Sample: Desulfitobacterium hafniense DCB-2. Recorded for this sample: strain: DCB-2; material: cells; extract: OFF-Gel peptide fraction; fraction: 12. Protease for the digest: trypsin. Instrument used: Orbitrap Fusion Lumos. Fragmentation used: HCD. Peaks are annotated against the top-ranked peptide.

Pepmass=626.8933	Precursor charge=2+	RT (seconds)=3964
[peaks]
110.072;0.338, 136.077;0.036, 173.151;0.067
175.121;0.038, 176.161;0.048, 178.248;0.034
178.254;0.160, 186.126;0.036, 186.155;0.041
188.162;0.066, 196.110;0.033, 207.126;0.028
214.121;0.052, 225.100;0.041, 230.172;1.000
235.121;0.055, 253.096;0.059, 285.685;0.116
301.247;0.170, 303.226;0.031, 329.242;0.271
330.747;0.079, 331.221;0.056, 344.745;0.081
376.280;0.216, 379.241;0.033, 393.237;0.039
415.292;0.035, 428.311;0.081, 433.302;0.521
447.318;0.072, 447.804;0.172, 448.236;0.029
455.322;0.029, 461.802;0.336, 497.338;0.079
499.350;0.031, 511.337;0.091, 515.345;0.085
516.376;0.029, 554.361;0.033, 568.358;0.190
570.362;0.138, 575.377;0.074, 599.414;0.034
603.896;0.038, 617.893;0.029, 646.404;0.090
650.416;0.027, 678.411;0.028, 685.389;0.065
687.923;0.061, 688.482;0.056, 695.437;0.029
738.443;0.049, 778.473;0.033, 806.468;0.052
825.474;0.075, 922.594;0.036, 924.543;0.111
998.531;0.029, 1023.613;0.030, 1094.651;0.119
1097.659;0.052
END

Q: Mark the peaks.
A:
376.28,y1 +K(+229.16)
447.32,y2 +A
575.38,y3 +Q
738.44,y4 +Y
825.47,y5 +S
924.54,y6 +V
329.24,b1 +(+229.16)-V
428.31,b2 +V
515.35,b3 +S
678.41,b4 +Y
806.47,b5 +Q
497.34,b3-H2O
301.25,a1
650.42,a4
778.47,a5
617.89,p-H2O++
136.08,Y immonium
230.17,whole tag

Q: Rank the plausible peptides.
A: (+229.16)-VVSYQAK(+229.16), probability 0.99

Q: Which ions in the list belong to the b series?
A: b1, b2, b3, b4 and b5.

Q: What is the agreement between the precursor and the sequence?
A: Theoretical m/z = 626.8869, thus error = +10.2 ppm.